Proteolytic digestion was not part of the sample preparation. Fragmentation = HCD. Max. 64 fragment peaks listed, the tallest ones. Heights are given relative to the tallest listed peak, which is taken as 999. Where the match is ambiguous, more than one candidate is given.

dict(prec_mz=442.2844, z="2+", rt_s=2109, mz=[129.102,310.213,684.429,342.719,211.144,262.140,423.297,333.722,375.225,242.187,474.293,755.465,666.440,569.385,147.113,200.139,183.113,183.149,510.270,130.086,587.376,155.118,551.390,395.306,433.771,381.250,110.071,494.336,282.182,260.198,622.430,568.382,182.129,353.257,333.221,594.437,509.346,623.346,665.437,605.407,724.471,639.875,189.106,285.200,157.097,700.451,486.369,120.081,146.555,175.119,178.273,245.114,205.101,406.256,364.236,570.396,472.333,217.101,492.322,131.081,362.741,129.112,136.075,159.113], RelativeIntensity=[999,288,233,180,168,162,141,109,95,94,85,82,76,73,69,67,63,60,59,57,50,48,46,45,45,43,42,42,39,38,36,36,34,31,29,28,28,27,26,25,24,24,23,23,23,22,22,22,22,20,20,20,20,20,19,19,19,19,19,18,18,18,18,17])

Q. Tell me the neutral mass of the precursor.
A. With 1.00728 as the proton mass, (m/z − 1.00728) × 2 = 882.554 Da.

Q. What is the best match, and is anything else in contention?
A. KAPLVLKD
How sure: very high

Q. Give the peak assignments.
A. 310.213 internal PLV; 684.429 y6; 342.719 y6²⁺; 262.140 y2; 423.297 internal PLVL; 375.225 y3; 474.293 y4; 755.465 y7; 200.139 b2; 183.113 b2-NH3; 587.376 y5; 551.390 internal PLVLK; 433.771 parent-NH3²⁺; 381.250 internal APLV; 282.182 internal APL; 622.430 b6; 182.129 b2-H2O; 594.437 a6; 509.346 b5; 605.407 b6-NH3; 245.114 y2-NH3; 492.322 b5-NH3